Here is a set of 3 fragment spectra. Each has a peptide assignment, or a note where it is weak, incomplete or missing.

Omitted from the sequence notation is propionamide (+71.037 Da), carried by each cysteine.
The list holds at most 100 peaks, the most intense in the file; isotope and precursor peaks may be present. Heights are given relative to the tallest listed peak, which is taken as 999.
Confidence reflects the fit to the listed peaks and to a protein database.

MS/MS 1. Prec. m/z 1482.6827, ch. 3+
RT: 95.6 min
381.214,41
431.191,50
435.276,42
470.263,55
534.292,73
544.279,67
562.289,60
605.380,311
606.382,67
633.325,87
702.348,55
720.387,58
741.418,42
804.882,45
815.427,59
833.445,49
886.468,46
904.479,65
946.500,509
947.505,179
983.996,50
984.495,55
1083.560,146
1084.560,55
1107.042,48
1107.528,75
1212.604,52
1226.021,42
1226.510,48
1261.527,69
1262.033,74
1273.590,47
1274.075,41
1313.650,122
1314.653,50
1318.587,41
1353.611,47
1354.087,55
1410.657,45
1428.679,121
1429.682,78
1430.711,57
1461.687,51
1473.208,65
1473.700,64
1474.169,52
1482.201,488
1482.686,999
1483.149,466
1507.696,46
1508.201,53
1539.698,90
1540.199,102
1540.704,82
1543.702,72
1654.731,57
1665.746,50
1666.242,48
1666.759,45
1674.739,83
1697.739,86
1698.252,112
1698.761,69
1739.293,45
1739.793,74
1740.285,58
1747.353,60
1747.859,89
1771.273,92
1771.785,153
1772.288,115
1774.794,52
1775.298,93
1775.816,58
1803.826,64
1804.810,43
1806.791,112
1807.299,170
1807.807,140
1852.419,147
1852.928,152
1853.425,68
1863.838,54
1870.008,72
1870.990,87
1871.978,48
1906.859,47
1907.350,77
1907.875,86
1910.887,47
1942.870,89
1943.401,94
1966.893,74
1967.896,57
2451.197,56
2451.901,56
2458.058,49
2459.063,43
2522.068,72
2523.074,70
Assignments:
435.28 y3+ +FIR
605.38 y5+ +GI
946.50 y8+ +PED
1083.56 y9+ +H
1212.60 y10+ +E
1313.65 y11+ +T
1428.68 y12+ +D
1543.70 y13+ +D
1674.74 y14+ +M
1226.02 y20++
2522.07 y21+ +A
1261.53 y21++
1353.61 y23++ +AI
1539.70 y27++
1697.74 y30++ +SND
1771.27 y31++ +F
1806.79 y32++ +A
1906.86 y34++ +SL
562.29 b5+
633.33 b6+ +A
833.45 b8+ +SL
904.48 b9+ +A
1410.66 y12-H2O+
2458.06 y21-CH4SO+
1665.75 y30-CH4SO++
1774.79 y32-CH4SO++
431.19 b4-H2O+
544.28 b5-H2O+
702.35 b7-H2O+
815.43 b8-H2O+
886.47 b9-H2O+
1507.70 b15-H2O+
534.29 a5+
470.26 int. PTSIA
606.38 y5+ M+1
947.51 y8+ M+1
1084.56 y9+ M+1
1262.03 y21++ M+1
1314.65 y11+ M+1
1429.68 y12+ M+1
1540.20 y27++ M+1
1540.70 y27++ M+2
1666.24 y30-CH4SO++ M+1
1698.25 y30++ M+1
1698.76 y30++ M+2
1771.79 y31++ M+1
1772.29 y31++ M+2
1775.30 y32-CH4SO++ M+1
1807.30 y32++ M+1
1807.81 y32++ M+2
1907.35 y34++ M+1
2459.06 y21-CH4SO+ M+1
2523.07 y21+ M+1
Candidate: YPTSIASLAFSNDGTTLAIASSYM[Oxidation]YEMDDTEHPEDGIFIR picked at isotope +1
Probability: 98%
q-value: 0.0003 | Order not fixed by the main ion series: Y1-I5, S7-L8, S11-D13, G14-L17, A18-I19, S21-E26, P33-D35, G36-I37, F38-R40

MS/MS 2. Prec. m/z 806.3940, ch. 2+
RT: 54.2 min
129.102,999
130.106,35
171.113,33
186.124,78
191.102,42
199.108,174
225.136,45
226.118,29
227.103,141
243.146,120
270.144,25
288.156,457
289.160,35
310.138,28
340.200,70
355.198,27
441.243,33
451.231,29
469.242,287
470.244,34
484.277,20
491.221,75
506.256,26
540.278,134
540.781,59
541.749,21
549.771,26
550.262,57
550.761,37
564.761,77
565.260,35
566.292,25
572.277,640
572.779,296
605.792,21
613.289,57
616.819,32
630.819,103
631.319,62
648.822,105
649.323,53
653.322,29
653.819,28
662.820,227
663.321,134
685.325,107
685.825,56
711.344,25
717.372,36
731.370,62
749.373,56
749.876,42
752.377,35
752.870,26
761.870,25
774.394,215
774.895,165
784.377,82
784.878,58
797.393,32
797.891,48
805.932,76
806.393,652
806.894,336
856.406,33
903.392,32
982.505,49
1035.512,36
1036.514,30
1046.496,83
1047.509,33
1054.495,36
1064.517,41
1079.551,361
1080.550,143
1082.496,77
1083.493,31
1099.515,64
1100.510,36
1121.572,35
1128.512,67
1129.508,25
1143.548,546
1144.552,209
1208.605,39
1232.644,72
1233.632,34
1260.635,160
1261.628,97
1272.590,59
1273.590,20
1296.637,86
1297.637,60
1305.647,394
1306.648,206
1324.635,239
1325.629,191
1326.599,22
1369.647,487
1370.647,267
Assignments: none
Candidate: no reliable match

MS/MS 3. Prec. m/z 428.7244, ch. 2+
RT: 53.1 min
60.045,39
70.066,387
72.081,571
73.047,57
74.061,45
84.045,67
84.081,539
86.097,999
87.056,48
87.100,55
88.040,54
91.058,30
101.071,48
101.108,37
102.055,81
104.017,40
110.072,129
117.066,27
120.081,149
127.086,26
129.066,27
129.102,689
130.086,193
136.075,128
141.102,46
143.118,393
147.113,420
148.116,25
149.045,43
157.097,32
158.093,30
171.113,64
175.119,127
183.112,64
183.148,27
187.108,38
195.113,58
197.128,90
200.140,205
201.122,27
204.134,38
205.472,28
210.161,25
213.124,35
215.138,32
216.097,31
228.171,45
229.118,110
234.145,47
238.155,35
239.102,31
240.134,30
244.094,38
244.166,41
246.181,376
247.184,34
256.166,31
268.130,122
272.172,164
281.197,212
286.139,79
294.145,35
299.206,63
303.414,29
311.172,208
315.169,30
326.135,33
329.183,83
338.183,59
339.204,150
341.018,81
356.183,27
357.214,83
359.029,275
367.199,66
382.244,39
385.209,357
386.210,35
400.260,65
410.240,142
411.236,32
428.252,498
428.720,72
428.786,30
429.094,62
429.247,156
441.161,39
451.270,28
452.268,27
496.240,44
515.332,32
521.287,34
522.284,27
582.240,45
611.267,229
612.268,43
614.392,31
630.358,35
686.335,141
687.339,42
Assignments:
147.11 y1+ +K
246.18 y2+ +V
686.34 y6+
171.11 b2+ +GL
268.13 b3+ +D[Dehydrated]
367.20 b4+ +V
496.24 b5+ +E
611.27 b6+ +D
129.10 y1-H2O+
130.09 y1-NH3+
228.17 y2-H2O+
143.12 a2+
240.13 a3+
339.20 a4+
326.14 int. D[Dehydrated]VE
441.16 int. D[Dehydrated]VED
72.08 V immonium
84.05 E-H2O immonium
84.08 K-NH3 immonium
86.10 L/I immonium
88.04 D immonium
101.11 K immonium
102.06 E immonium
87.10 L/I immonium M+1
148.12 y1+ M+1
247.18 y2+ M+1
612.27 b6+ M+1
687.34 y6+ M+1
Candidate: GLD[Dehydrated]VEDVK
Probability: 70%
Other contenders: GLDVE[Dehydrated]DVK, probability 15%; none of these, probability 15%
Too few site-determining ions to place the modification firmly.

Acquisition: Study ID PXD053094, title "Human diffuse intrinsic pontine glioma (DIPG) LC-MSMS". Biological source: Homo sapiens. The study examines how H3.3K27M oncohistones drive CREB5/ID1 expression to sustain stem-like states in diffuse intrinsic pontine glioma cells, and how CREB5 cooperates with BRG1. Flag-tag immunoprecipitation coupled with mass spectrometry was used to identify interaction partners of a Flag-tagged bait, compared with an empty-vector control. Recorded for this sample: material: anti-Flag immunoprecipitate from whole-cell lysate; extract: Flag affinity pull-down, SDS-PAGE gel bands. The enzyme used for digestion was trypsin. Which instrument and fragmentation? Q Exactive HF and HCD.